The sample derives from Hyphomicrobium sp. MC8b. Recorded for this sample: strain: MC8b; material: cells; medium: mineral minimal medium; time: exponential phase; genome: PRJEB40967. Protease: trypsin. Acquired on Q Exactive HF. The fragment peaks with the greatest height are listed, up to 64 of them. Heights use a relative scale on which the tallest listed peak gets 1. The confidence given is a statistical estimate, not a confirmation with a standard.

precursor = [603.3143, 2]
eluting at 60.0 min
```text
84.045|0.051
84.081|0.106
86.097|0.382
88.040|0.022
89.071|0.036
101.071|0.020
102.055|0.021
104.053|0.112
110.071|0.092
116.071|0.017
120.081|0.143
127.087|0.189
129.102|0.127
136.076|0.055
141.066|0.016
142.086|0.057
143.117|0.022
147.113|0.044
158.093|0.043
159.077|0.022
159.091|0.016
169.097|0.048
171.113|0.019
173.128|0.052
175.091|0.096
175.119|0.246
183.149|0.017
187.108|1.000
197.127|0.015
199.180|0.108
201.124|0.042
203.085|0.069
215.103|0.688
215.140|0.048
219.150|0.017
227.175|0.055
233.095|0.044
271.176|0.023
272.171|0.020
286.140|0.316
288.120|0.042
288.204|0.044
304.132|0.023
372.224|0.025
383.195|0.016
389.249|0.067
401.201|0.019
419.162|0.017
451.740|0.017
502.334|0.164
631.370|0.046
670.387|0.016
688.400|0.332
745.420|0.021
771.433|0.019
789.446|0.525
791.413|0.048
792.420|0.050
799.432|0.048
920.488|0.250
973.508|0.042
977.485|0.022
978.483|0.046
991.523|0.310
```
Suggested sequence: DVAMTGEITLR [99%]
Elemental formula: C50H88N14O18S
Calculated mass: 1204.6122 Da
Precursor error: +1.6 ppm
Explained intensity: 77%
Measured neutral mass: 1204.614 Da
Stretches of unproven order: D1-V2, G6-E7
Assignments: 84.045 = imm. E-H2O, 86.097 = imm. L/I, 88.040 = a1, 102.055 = imm. E, 104.053 = imm. M, 141.066 = int TG-H2O, 143.117 = int VA-CO, 158.093 = y1-NH3, 159.077 = int TG, 171.113 = int VA, 175.091 = int AM-CO, 175.119 = y1, 187.108 = a2, 197.127 = int IT-H2O, 203.085 = int AM, 215.103 = b2, 215.140 = int IT, 233.095 = int MT, 271.176 = y2-NH3, 286.140 = b3, 288.120 = int TGE, 288.204 = y2, 304.132 = int AMT, 372.224 = y3-NH3, 389.249 = y3, 401.201 = int TGEI, 419.162 = int MTGE, 451.740 = y8-H2O(2+), 502.334 = y4, 670.387 = y6-H2O, 688.400 = y6, 771.433 = y7-H2O, 789.446 = y7, 920.488 = y8, 973.508 = y9-H2O, 991.523 = y9